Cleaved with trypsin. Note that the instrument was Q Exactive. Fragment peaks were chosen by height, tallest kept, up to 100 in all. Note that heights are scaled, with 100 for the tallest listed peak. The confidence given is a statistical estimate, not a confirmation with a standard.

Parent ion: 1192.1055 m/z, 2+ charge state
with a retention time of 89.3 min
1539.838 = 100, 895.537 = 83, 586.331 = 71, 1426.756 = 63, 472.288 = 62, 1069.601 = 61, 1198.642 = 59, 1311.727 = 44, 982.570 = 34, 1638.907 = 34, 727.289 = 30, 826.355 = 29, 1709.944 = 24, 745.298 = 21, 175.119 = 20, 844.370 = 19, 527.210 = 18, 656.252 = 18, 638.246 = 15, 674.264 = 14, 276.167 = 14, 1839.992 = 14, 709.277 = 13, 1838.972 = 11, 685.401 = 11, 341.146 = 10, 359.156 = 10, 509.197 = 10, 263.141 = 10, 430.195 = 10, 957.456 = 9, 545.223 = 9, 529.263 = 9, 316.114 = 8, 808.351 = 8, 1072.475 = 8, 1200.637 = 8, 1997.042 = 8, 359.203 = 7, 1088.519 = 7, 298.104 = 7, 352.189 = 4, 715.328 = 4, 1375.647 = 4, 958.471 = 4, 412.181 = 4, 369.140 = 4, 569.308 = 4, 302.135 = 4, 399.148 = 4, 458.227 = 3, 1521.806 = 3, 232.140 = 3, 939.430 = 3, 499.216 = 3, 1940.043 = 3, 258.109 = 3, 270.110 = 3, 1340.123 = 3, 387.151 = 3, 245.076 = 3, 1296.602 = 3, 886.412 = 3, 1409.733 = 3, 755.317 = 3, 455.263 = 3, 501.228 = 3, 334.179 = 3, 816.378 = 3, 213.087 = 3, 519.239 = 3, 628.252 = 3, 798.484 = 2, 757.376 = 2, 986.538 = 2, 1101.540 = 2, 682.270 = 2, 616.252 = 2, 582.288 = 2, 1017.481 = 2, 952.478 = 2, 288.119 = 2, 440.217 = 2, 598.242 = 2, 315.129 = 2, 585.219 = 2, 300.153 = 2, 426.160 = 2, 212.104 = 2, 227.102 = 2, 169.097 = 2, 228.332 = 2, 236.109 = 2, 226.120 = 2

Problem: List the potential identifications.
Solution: EDAAGTEAVLDLESSPLVNPVTR
Match confidence: 99%

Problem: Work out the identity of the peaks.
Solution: 175.119 -> y1, 212.104 -> NP internal, 245.076 -> b2, 258.109 -> DAA internal, 276.167 -> y2, 288.119 -> a3, 298.104 -> b3-H2O, 300.153 -> EAV internal, 302.135 -> TEA internal, 315.129 -> DAAG internal, 316.114 -> b3, 359.156 -> a4, 369.140 -> b4-H2O, 387.151 -> b4, 426.160 -> b5-H2O, 455.263 -> y4-NH3, 472.288 -> y4, 527.210 -> b6-H2O, 545.223 -> b6, 569.308 -> y5-NH3, 586.331 -> y5, 656.252 -> b7-H2O, 674.264 -> b7, 685.401 -> y6, 727.289 -> b8-H2O, 745.298 -> b8, 798.484 -> y7, 816.378 -> a9, 826.355 -> b9-H2O, 844.370 -> b9, 895.537 -> y8, 957.456 -> b10, 982.570 -> y9, 1069.601 -> y10, 1072.475 -> b11, 1198.642 -> y11, 1296.602 -> b13-H2O, 1311.727 -> y12, 1409.733 -> y13-NH3, 1426.756 -> y13, 1539.838 -> y14, 1638.907 -> y15, 1709.944 -> y16, 1838.972 -> y17, 1940.043 -> y18, 1997.042 -> y19

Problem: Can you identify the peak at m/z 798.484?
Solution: You are looking at y7 at m/z 798.484, which corresponds to the last 7 residues (LVNPVTR), charge 1+.